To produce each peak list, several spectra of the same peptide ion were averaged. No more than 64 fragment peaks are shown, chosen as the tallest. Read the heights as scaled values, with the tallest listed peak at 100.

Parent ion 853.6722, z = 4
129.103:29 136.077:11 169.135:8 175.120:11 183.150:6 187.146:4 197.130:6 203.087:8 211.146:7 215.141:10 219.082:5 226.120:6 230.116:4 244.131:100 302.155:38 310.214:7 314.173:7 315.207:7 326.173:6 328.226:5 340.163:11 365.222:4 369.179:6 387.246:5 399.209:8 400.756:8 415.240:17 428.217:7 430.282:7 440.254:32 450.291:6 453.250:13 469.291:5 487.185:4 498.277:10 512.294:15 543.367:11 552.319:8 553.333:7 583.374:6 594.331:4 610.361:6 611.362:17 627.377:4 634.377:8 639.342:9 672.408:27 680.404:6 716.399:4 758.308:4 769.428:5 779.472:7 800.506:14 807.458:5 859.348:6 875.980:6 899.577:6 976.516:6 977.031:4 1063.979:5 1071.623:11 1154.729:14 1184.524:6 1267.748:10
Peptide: MAM(ox)HGVDTPIDYLNSHGTSTPVGDVKELAAIR
Certainty: 0.55
Alternative assignments: M(ox)AMHGVDTPIDYLNSHGTSTPVGDVKELAAIR 0.45
Protein: 3-oxoacyl-[acyl-carrier-protein] synthase 1 (fabB, P0A953)
Residues: 283-314
Taxon: Escherichia coli
Fragment assignments for the first candidate:
129.103 29 ?
136.077 11 imm. Y
169.135 8 ?
175.120 11 y1
183.150 6 ?
187.146 4 ?
197.130 6 ?
203.087 8 b2
211.146 7 ?
215.141 10 ?
219.082 5 ?
226.120 6 ?
230.116 4 ?
244.131 100 ?
302.155 38 ?
310.214 7 ?
314.173 7 int. ELA
315.207 7 ?
326.173 6 int. PID
328.226 5 ?
340.163 11 ?
365.222 4 ?
369.179 6 int. PVGD
387.246 5 ?
399.209 8 ?
400.756 8 y7^2
415.240 17 ?
428.217 7 ?
430.282 7 y4
440.254 32 ?
450.291 6 y8^2
453.250 13 ?
469.291 5 ?
487.185 4 b4
498.277 10 ?
512.294 15 ?
543.367 11 y5
552.319 8 ?
553.333 7 ?
583.374 6 ?
594.331 4 ?
610.361 6 ?
611.362 17 ?
627.377 4 ?
634.377 8 y12^2
639.342 9 ?
672.408 27 y6
680.404 6 ?
716.399 4 ?
758.308 4 b7
769.428 5 ?
779.472 7 ?
800.506 14 y7
807.458 5 y16^2
859.348 6 b8
875.980 6 y17^2
899.577 6 y8
976.516 6 y19^2
977.031 4 y19^2+i
1063.979 5 b20-H2O^2
1071.623 11 y10
1154.729 14 ?
1184.524 6 b11
1267.748 10 y12

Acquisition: The sample is from Escherichia coli. Note that fragmentation was by HCD.